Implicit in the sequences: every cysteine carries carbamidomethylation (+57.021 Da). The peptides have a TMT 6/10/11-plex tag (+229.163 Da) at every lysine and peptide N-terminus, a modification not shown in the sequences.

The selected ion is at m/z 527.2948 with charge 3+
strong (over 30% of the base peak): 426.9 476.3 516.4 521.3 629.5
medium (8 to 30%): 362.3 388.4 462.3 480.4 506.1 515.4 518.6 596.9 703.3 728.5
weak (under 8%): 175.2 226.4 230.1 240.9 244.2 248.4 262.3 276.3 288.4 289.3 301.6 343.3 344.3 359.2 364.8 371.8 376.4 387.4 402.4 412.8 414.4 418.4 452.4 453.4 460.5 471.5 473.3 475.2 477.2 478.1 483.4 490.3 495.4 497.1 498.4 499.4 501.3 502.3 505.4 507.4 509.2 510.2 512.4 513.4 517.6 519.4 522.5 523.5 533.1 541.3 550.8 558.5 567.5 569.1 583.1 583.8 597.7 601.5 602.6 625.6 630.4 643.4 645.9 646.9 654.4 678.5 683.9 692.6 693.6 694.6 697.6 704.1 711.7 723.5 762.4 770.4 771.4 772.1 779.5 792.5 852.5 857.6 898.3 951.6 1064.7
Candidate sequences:
1. IHAGDEVIQVNR, confident, 99%
Mods: only the fixed ones
Elemental formula: C65[13C]4H115N20[15N]O21
Calculated monoisotopic mass: 1578.8681 Da
Mass error: -3.5 ppm
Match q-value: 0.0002
Source protein: Connector enhancer of kinase suppressor of ras 3 (Cnksr3, Q8BMA3)
Residues: 252-263
Protein's organism: Mus musculus
Stretches of unproven order: G4-D5
Assignments:
175.2  y1
289.3  y2
343.3  b1
362.3  b5 2+
364.8  y6 2+
388.4  y3
426.9  b6 2+
452.4  a2
462.3  b2-H2O
476.3  b7 2+
480.4  b2
499.4  y4-NH3
515.4  y9 2+
516.4  y4
521.3  parent-H2O 3+
596.9  b9 2+
629.5  y5
630.4  y5 iso1
703.3  b11 2+
728.5  y6
852.5  b6
857.6  y7
951.6  b7

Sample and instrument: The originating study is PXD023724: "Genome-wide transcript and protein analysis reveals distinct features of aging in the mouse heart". The biological material was derived from Mus musculus. Sample conditions: strain: Diversity Outbred; material: heart; mixed in run: 10 mice of ages 6, 12 and 18 months, both sexes. The proteins had been digested by trypsin. Mass spectrometer Orbitrap Fusion, fragmentation CID. The fragment scans are low resolution (about ±0.5 m/z).